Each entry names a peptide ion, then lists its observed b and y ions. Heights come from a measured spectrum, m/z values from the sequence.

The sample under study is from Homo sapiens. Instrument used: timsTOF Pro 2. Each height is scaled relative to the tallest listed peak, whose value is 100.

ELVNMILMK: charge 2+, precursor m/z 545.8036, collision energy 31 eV
- {"mz": 243.134, "i": 18} "b2"
- {"mz": 278.153, "i": 32} "y2"
- {"mz": 391.237, "i": 37} "y3"
- {"mz": 456.245, "i": 53} "b4"
- {"mz": 504.321, "i": 37} "y4"
- {"mz": 587.286, "i": 35} "b5"
- {"mz": 635.362, "i": 79} "y5"
- {"mz": 749.405, "i": 100} "y6"
- {"mz": 848.473, "i": 56} "y7"

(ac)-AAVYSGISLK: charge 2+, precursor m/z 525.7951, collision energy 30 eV
- {"mz": 260.197, "i": 7} "y2"
- {"mz": 284.160, "i": 33} "b3"
- {"mz": 347.229, "i": 50} "y3"
- {"mz": 447.224, "i": 38} "b4"
- {"mz": 460.313, "i": 19} "y4"
- {"mz": 517.334, "i": 17} "y5"
- {"mz": 591.277, "i": 34} "b6"
- {"mz": 604.366, "i": 23} "y6"
- {"mz": 767.430, "i": 100} "y7"
- {"mz": 866.498, "i": 18} "y8"
- {"mz": 937.535, "i": 36} "y9"

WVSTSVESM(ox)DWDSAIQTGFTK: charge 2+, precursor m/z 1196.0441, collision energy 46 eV
- {"mz": 248.160, "i": 37} "y2"
- {"mz": 286.155, "i": 45} "b2"
- {"mz": 373.187, "i": 42} "b3"
- {"mz": 452.250, "i": 79} "y4"
- {"mz": 474.235, "i": 28} "b4"
- {"mz": 553.298, "i": 100} "y5"
- {"mz": 561.267, "i": 55} "b5"
- {"mz": 660.335, "i": 33} "b6"
- {"mz": 681.357, "i": 26} "y6"
- {"mz": 789.378, "i": 55} "b7"
- {"mz": 794.441, "i": 13} "y7"
- {"mz": 865.478, "i": 79} "y8"
- {"mz": 952.510, "i": 26} "y9"
- {"mz": 1067.537, "i": 13} "y10"
- {"mz": 1138.472, "i": 26} "b10"
- {"mz": 1253.616, "i": 13} "y11"

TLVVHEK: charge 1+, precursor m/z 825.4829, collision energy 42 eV
- {"mz": 215.139, "i": 38} "b2"
- {"mz": 413.214, "i": 80} "y3"
- {"mz": 413.276, "i": 65} "b4"
- {"mz": 512.283, "i": 100} "y4"
- {"mz": 550.335, "i": 62} "b5"
- {"mz": 679.377, "i": 85} "b6"

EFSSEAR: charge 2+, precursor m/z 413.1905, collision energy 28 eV
- {"mz": 246.156, "i": 7} "y2"
- {"mz": 277.118, "i": 23} "b2"
- {"mz": 375.199, "i": 27} "y3"
- {"mz": 462.231, "i": 31} "y4"
- {"mz": 549.263, "i": 100} "y5"
- {"mz": 696.331, "i": 16} "y6"

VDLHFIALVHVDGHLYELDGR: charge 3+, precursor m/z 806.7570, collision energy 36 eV
- {"mz": 232.140, "i": 96} "y2"
- {"mz": 328.187, "i": 29} "b3"
- {"mz": 347.167, "i": 44} "y3"
- {"mz": 455.263, "i": 15} "b8++"
- {"mz": 465.246, "i": 53} "b4"
- {"mz": 530.265, "i": 31} "y9++"
- {"mz": 573.327, "i": 56} "b10++"
- {"mz": 587.778, "i": 42} "y10++"
- {"mz": 589.294, "i": 36} "y5"
- {"mz": 612.314, "i": 56} "b5"
- {"mz": 622.861, "i": 47} "b11++"
- {"mz": 637.312, "i": 20} "y11++"
- {"mz": 680.375, "i": 19} "b12++"
- {"mz": 705.842, "i": 33} "y12++"
- {"mz": 708.885, "i": 53} "b13++"
- {"mz": 725.398, "i": 34} "b6"
- {"mz": 752.357, "i": 31} "y6"
- {"mz": 755.376, "i": 23} "y13++"
- {"mz": 777.415, "i": 60} "b14++"
- {"mz": 796.435, "i": 19} "b7"
- {"mz": 811.918, "i": 39} "y14++"
- {"mz": 847.436, "i": 100} "y15++"
- {"mz": 865.441, "i": 28} "y7"
- {"mz": 903.979, "i": 27} "y16++"
- {"mz": 909.519, "i": 10} "b8"
- {"mz": 977.513, "i": 22} "y17++"
- {"mz": 980.010, "i": 8} "b17++"
- {"mz": 1059.522, "i": 41} "y9"
- {"mz": 1174.549, "i": 65} "y10"

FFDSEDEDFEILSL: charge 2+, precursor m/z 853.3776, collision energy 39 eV
- {"mz": 219.134, "i": 49} "y2"
- {"mz": 332.218, "i": 56} "y3"
- {"mz": 410.171, "i": 100} "b3"
- {"mz": 445.302, "i": 64} "y4"
- {"mz": 721.413, "i": 85} "y6"
- {"mz": 741.273, "i": 44} "b6"
- {"mz": 870.315, "i": 20} "b7"
- {"mz": 985.342, "i": 18} "b8"
- {"mz": 1132.411, "i": 75} "b9"
- {"mz": 1261.453, "i": 38} "b10"

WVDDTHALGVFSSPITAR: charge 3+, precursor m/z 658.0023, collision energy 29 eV
- {"mz": 547.767, "i": 100} "b10++"
- {"mz": 557.341, "i": 36} "y5"
- {"mz": 644.373, "i": 49} "y6"
- {"mz": 731.405, "i": 54} "y7"
- {"mz": 843.926, "i": 54} "y16++"

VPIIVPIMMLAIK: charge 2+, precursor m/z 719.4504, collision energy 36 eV
- {"mz": 197.128, "i": 18} "b2"
- {"mz": 260.197, "i": 11} "y2"
- {"mz": 310.213, "i": 32} "b3"
- {"mz": 331.234, "i": 12} "y3"
- {"mz": 423.297, "i": 61} "b4"
- {"mz": 444.318, "i": 21} "y4"
- {"mz": 522.365, "i": 100} "b5"
- {"mz": 575.359, "i": 13} "y5"
- {"mz": 706.399, "i": 12} "y6"
- {"mz": 819.483, "i": 11} "y7"
- {"mz": 916.536, "i": 52} "y8"
- {"mz": 1015.604, "i": 21} "y9"
- {"mz": 1128.688, "i": 26} "y10"
- {"mz": 1178.704, "i": 24} "b11"
- {"mz": 1241.772, "i": 18} "y11"

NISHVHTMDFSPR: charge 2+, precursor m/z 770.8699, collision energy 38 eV
- {"mz": 452.225, "i": 68} "b4"
- {"mz": 506.272, "i": 100} "y4"
- {"mz": 551.294, "i": 66} "b5"
- {"mz": 621.299, "i": 87} "y5"
- {"mz": 688.353, "i": 55} "b6"
- {"mz": 752.340, "i": 21} "y6"
- {"mz": 853.387, "i": 40} "y7"
- {"mz": 990.446, "i": 77} "y8"
- {"mz": 1035.468, "i": 53} "b9"
- {"mz": 1089.515, "i": 38} "y9"
- {"mz": 1269.568, "i": 21} "b11"